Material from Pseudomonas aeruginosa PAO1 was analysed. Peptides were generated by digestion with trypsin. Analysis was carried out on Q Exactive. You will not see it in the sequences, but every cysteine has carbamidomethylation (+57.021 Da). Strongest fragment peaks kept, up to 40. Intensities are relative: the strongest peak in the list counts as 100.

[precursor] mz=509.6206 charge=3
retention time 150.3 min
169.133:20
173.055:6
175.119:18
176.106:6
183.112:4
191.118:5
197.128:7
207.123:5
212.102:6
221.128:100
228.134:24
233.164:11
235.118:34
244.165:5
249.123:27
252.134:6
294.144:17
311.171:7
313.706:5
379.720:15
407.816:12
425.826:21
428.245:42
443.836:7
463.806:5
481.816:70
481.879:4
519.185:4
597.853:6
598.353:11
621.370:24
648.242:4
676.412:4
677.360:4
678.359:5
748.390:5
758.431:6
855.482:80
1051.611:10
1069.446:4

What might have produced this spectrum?
TFINPVPHLSFVR (99%)

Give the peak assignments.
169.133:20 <int. PV-CO>
173.055:6 <?>
175.119:18 <y1>
176.106:6 <?>
183.112:4 <?>
191.118:5 <?>
197.128:7 <int. PV>
207.123:5 <int. PH-CO>
212.102:6 <int. NP>
221.128:100 <a2>
228.134:24 <int. IN>
233.164:11 <?>
235.118:34 <int. PH>
244.165:5 <?>
249.123:27 <b2>
252.134:6 <?>
294.144:17 <?>
311.171:7 <int. NPV>
313.706:5 <?>
379.720:15 <y6^2>
407.816:12 <?>
425.826:21 <?>
428.245:42 <y7^2>
443.836:7 <?>
463.806:5 <?>
481.816:70 <?>
481.879:4 <?>
519.185:4 <?>
597.853:6 <?>
598.353:11 <?>
621.370:24 <y5>
648.242:4 <?>
676.412:4 <?>
677.360:4 <?>
678.359:5 <?>
748.390:5 <?>
758.431:6 <y6>
855.482:80 <y7>
1051.611:10 <y9>
1069.446:4 <?>

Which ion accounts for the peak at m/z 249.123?
m/z: 249.123 | Ion: b2 | Description: the first 2 residues (TF), charge 1+

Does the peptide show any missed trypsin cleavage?
It has none.